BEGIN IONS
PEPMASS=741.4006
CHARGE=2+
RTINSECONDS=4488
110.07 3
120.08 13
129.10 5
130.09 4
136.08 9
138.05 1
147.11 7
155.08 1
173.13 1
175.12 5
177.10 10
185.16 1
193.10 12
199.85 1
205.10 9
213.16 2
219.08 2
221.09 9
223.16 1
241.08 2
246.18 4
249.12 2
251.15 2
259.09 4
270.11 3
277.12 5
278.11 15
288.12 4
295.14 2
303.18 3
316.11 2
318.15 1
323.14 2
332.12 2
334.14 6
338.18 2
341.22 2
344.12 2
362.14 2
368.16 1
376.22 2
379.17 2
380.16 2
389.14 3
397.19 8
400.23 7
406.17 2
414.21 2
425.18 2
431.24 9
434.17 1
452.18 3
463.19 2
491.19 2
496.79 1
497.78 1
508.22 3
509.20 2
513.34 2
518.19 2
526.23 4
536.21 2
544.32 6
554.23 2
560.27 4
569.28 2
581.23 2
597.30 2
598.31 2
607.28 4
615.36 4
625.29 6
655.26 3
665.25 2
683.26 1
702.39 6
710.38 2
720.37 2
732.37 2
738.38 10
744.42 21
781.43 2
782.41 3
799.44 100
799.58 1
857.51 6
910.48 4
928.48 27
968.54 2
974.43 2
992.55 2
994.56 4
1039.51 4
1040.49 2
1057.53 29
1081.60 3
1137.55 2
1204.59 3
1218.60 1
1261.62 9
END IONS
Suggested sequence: ATDLSHIPTNSVVK
Reliability: almost certain, 99%
Modifications: none; Molecular formula: C64H108N18O22; Precursor mass error: -1.3 ppm; Cleavages seen: 8 of 13; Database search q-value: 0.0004; Precursor neutral mass: 1480.787 Da; Order taken from the database: A1-D3, P8-S11
Fragment ions:
| m/z | ion |
|---|---|
| 110.07 | immonium H |
| 129.10 | y_1-H2O |
| 130.09 | y_1-NH3 |
| 147.11 | y_1 |
| 155.08 | b_2-H2O |
| 246.18 | y_2 |
| 270.11 | b_3-H2O |
| 288.12 | b_3 |
| 497.78 | y_9++ |
| 560.27 | b_11-H2O++ |
| 569.28 | b_11++ |
| 597.30 | a_6 |
| 607.28 | b_6-H2O |
| 625.29 | b_6 |
| 710.38 | a_7 |
| 720.37 | b_7-H2O |
| 738.38 | b_7 |
| 744.42 | y_7 |
| 857.51 | y_8 |
| 994.56 | y_9 |
| 1081.60 | y_10 |
| 1137.55 | b_11 |
| 1218.60 | b_12-H2O |

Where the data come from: The sample was digested using trypsin. The technique used to fragment the peptides was HCD.